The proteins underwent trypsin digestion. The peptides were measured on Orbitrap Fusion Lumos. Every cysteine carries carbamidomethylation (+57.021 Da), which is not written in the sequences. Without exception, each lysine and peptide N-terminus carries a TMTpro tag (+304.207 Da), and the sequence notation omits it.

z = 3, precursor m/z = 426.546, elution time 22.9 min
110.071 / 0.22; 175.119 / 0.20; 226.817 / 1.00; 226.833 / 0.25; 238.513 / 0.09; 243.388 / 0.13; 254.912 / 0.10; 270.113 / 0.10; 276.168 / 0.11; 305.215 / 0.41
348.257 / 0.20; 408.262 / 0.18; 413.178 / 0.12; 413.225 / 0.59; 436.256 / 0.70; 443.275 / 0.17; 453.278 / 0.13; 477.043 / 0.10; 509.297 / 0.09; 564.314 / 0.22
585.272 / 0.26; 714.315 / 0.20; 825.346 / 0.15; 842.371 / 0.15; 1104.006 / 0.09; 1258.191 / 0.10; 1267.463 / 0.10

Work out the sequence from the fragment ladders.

A neutral mass of 1276.616 Da follows from the precursor at m/z 426.546 with charge 3+.

Reading from the C-terminal end, the y series starts at water plus a proton (19.018):
y1 175.119: +156.101 = R
y2 276.168: +101.049 = T
y3 413.225: +137.057 = H
y5 585.272: +172.047 = a gap that may be D + G (this step gives no order)
y6 714.315: +129.043 = E
y7 842.371: +128.056 = Q
From the last y ion to the whole peptide (MH+): 435.25 = M with the terminal +304.21

In the b series, reading runs from the N-terminus and begins at a proton (1.007):
b1 436.256: +435.249 = M with the terminal +304.21
b2 564.314: +128.058 = Q

The steps fix MQE<172.047>HTR, where a mass stands for residues that they leave open.

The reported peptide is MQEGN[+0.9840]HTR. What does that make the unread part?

172.047: GN[+0.9840], 172.048 by calculation
Whole peptide: calculated 1276.615 Da, measured 1276.616.

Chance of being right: 98%
Peak assignments:
110.07: immonium H
175.12: y1
276.17: y2
305.22: intact tag
408.26: a1
413.18: y7-NH3++
413.23: y3
436.26: b1
564.31: b2
585.27: y5
714.32: y6
825.35: y7-NH3
842.37: y7